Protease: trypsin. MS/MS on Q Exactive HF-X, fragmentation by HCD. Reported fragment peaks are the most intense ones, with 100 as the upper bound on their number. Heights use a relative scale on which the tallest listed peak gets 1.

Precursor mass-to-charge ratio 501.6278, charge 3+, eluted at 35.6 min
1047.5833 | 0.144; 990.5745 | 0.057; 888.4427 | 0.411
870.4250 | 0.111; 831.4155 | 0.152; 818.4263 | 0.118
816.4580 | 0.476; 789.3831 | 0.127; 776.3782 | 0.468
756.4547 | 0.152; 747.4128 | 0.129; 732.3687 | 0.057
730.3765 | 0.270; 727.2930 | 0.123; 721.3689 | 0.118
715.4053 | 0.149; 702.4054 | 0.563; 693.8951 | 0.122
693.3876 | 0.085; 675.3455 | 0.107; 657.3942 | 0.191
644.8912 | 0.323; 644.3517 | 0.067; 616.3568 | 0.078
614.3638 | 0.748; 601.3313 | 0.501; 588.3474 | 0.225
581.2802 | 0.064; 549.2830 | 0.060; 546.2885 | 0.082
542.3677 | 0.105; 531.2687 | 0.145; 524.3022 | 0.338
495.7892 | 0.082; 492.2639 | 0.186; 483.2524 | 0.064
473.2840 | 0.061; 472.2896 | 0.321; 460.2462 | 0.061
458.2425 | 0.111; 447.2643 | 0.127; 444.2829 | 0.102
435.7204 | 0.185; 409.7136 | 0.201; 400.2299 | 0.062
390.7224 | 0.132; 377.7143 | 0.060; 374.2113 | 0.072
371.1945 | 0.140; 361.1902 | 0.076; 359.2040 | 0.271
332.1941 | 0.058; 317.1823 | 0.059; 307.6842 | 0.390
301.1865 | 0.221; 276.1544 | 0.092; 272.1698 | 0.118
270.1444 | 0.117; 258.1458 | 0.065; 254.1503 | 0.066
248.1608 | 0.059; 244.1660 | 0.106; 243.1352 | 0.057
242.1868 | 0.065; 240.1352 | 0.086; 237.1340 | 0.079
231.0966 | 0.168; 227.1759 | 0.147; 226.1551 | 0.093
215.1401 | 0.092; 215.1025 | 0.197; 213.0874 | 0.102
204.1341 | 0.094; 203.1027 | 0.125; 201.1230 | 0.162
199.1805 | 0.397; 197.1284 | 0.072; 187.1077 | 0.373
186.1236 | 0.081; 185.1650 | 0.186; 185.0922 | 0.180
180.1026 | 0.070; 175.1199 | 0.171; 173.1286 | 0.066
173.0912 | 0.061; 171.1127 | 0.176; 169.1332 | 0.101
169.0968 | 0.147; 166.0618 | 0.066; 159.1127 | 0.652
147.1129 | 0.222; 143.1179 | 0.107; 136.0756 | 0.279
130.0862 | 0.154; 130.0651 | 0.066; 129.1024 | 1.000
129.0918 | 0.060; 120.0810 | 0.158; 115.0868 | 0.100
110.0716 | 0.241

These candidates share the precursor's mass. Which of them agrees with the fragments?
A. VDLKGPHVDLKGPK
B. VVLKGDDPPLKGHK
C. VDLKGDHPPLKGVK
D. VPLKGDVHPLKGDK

Option: A; peptide: VDLKGPHVDLKGPK. b and y ions matched to peaks: 16 for A, 2 for B, 9 for C and 5 for D.

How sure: near certain
Matched peaks:
| m/z | ion |
|---|---|
| 129.1024 | y1-H2O |
| 702.4054 | y13++ |
| 187.1077 | a2 |
| 524.3022 | y10++ |
| 644.8912 | y12++ |
| 110.0716 | imm. H |
| 588.3474 | y11++ |
| 147.1129 | y1 |
| 301.1865 | y3 |
| 215.1025 | b2 |
| 657.3942 | y6 |
| 130.0862 | y1-NH3 |
| 756.4547 | y7 |
| 747.4128 | b7 |
| 447.2643 | y8++ |
| 693.8951 | y13-NH3++ |
| 244.1660 | y2 |
| 542.3677 | y5 |
| 226.1551 | y2-H2O |
| 495.7892 | y9++ |
| 374.2113 | b7++ |
| 990.5745 | y9 |